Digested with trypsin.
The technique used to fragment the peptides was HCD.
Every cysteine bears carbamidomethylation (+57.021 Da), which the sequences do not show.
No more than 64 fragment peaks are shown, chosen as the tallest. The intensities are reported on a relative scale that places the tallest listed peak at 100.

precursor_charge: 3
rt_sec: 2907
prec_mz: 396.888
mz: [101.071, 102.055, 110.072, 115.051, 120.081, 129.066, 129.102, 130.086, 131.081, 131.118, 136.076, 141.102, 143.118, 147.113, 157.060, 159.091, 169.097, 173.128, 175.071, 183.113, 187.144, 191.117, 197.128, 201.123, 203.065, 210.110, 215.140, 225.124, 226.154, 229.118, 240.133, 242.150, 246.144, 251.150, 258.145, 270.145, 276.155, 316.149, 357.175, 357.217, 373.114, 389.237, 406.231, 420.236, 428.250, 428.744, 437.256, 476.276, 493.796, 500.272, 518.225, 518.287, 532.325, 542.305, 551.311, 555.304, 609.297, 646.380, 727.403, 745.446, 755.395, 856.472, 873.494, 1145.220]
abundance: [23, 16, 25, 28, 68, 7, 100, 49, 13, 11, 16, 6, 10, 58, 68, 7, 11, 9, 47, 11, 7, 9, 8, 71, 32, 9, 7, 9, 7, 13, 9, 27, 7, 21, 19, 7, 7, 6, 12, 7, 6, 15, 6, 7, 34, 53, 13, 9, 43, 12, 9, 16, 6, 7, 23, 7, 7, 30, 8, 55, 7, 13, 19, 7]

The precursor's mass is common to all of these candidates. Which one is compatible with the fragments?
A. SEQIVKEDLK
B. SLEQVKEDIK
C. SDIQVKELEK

C
Matches among the b and y ions: 2 for A, 3 for B and 12 for C.

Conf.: secure
Peak annotations: y1-H2O (129.10); DI-CO internal (201.12); y1 (147.11); y6 (745.45); y7-NH3++ (428.74); y1-NH3 (130.09); a2 (175.07); y8++ (493.80); y7-H2O++ (428.25); b2 (203.07); y5 (646.38); IQ internal (242.15); y9++ (551.31); immonium Q (101.07); y7 (873.49); y2-H2O (258.15); immonium E (102.06); y4 (518.29); y3 (389.24); y7++ (437.26); y7-NH3 (856.47); DI internal (229.12); DIQ internal (357.18); y4-H2O (500.27); y2 (276.16); y9-H2O++ (542.31); b3 (316.15)